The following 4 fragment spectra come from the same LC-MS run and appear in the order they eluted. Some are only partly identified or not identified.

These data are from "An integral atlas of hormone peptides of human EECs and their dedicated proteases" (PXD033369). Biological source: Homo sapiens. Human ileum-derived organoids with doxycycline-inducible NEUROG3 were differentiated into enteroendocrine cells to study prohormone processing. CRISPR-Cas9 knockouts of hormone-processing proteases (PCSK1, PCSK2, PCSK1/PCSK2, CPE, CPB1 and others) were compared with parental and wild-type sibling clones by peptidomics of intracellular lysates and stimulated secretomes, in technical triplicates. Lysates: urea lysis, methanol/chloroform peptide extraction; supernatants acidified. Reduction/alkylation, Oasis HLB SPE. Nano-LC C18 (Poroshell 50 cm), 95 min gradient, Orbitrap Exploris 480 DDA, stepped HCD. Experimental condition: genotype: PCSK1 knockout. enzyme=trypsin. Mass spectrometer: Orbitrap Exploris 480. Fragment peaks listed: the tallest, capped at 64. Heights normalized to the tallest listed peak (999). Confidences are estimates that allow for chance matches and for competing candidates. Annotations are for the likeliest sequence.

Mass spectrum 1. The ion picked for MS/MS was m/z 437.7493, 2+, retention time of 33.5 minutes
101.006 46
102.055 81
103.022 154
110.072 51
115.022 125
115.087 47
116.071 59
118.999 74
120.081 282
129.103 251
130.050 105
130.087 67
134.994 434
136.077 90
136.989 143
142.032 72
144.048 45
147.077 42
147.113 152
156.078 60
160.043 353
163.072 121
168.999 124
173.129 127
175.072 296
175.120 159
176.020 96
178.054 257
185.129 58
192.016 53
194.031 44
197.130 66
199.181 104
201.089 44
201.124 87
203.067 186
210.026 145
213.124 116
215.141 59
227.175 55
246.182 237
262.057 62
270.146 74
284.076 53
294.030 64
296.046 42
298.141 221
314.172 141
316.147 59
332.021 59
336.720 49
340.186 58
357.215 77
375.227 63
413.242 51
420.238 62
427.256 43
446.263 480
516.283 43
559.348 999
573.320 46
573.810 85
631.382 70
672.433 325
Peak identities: [(102.055, "Imm-E"), (129.103, "y1-H2O"), (130.087, "y1-NH3"), (147.113, "y1"), (175.072, "a2"), (203.067, "b2"), (246.182, "y2"), (298.141, "b3-H2O"), (314.172, "internal-IAE"), (336.720, "y6++"), (357.215, "y3-H2O"), (375.227, "y3"), (413.242, "internal-IAEV"), (427.256, "internal-IIAE"), (446.263, "y4"), (559.348, "y5"), (672.433, "y6")]
Candidates:
1. DSIIAEVK, probability 99%
Precursor error: +3.8 ppm

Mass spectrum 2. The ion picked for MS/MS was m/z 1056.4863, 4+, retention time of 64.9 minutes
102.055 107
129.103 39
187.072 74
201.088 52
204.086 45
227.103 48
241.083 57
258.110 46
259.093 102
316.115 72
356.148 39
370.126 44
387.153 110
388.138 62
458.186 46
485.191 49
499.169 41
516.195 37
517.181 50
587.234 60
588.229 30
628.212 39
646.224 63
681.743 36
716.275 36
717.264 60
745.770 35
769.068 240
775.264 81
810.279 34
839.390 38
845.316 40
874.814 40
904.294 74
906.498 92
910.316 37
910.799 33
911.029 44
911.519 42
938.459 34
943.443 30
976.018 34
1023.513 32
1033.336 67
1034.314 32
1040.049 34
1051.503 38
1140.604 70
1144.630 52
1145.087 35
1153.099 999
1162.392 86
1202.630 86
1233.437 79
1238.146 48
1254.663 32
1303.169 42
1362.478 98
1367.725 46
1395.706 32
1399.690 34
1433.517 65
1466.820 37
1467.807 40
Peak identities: [(102.055, "a1"), (187.072, "internal-GE"), (201.088, "internal-EA"), (227.103, "internal-PE"), (241.083, "b2-H2O"), (258.110, "internal-EAG"), (259.093, "b2"), (316.115, "internal-GEE"), (356.148, "internal-PEE"), (370.126, "b3-H2O"), (387.153, "internal-EAGE"), (388.138, "b3"), (485.191, "internal-PEEE"), (499.169, "b4-H2O"), (517.181, "b4"), (628.212, "b5-H2O"), (646.224, "b5"), (769.068, "y21+++"), (775.264, "b6"), (906.498, "y8"), (1040.049, "y19++"), (1140.604, "y10"), (1153.099, "y21++"), (1162.392, "b9"), (1202.630, "y22++"), (1233.437, "b10"), (1238.146, "y23++"), (1254.663, "y11"), (1362.478, "b11"), (1367.725, "y12"), (1395.706, "y26++"), (1433.517, "b12"), (1466.820, "y13")]
Candidates:
1. EEEEEEEEEAEAGEEAVPEEEGPTVVLNPHPSLGYKEI, probability 99%
Precursor error: +9.5 ppm
Protein: Chromogranin-A (CHGA, P10645)
Organism: Homo sapiens

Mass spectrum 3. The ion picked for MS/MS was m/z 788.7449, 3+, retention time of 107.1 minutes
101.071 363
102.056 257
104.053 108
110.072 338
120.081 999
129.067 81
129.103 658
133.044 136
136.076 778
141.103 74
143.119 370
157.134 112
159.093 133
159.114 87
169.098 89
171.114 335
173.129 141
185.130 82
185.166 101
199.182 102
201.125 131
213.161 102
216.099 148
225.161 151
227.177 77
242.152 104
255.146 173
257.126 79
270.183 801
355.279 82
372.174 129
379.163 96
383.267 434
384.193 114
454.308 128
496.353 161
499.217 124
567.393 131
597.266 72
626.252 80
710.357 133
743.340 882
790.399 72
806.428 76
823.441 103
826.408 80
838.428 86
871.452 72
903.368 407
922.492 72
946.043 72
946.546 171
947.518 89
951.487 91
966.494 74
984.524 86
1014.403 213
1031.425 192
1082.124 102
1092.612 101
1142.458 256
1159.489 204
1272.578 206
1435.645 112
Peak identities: [(101.071, "Imm-Q"), (102.056, "Imm-E"), (110.072, "Imm-H"), (120.081, "Imm-F"), (133.044, "Imm-C(cam)"), (136.076, "Imm-Y"), (143.119, "a2"), (157.134, "internal-IA-CO"), (171.114, "b2"), (185.130, "internal-IA"), (185.166, "internal-LV-CO"), (199.182, "internal-LI-CO"), (213.161, "internal-LV"), (216.099, "internal-SQ"), (227.177, "internal-LI"), (242.152, "internal-LQ"), (255.146, "y2"), (257.126, "internal-QQ"), (270.183, "b3"), (372.174, "y6++"), (379.163, "internal-SQY"), (383.267, "b4"), (384.193, "y3"), (496.353, "b5"), (499.217, "y4"), (567.393, "b6"), (743.340, "y6"), (903.368, "y7"), (1014.403, "y8-NH3"), (1031.425, "y8"), (1092.612, "b10"), (1142.458, "y9-NH3"), (1159.489, "y9"), (1272.578, "y10"), (1435.645, "y11")]
Candidates:
1. GLVLIAFSQYLQQC[Carbamidomethyl]PFDEHV, probability 99%
Precursor error: +21.5 ppm
Protein: Albumin (ALB, P02769)
Organism: Bos taurus

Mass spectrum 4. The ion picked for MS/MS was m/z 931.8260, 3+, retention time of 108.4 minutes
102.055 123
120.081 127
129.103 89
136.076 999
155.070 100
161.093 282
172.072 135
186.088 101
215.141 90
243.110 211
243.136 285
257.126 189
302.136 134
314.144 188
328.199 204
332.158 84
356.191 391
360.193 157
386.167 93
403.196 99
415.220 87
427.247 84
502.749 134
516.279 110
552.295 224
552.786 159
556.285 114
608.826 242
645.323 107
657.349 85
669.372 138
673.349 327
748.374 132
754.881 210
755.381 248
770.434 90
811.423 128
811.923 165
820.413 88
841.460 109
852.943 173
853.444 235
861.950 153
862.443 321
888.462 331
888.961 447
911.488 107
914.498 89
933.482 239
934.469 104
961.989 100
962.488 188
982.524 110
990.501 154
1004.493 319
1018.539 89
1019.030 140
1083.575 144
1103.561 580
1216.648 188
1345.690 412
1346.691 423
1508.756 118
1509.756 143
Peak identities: [(102.055, "Imm-E"), (129.103, "a2"), (136.076, "Imm-Y"), (161.093, "y2"), (186.088, "internal-GAG"), (243.110, "internal-AGN"), (257.126, "y3-H2O"), (302.136, "internal-TAE"), (328.199, "a5"), (332.158, "y4"), (356.191, "b5"), (360.193, "internal-PVY"), (386.167, "y5-NH3"), (403.196, "y5"), (415.220, "internal-LTAE"), (516.279, "y6"), (645.323, "y7"), (982.524, "y10-H2O"), (1004.493, "b11"), (1103.561, "b12"), (1216.648, "b13"), (1345.690, "b14"), (1346.691, "b14 isotope"), (1508.756, "b15"), (1509.756, "b15 isotope")]
Candidates:
1. VGAGAPVYM[Oxidation]AAVLEYLTAEILELAGNAA, probability 75%
2. VGAGAP[Oxidation]VYMAAVLEYLTAEILELAGNAA, probability 10%
The peaks do not settle the modification site.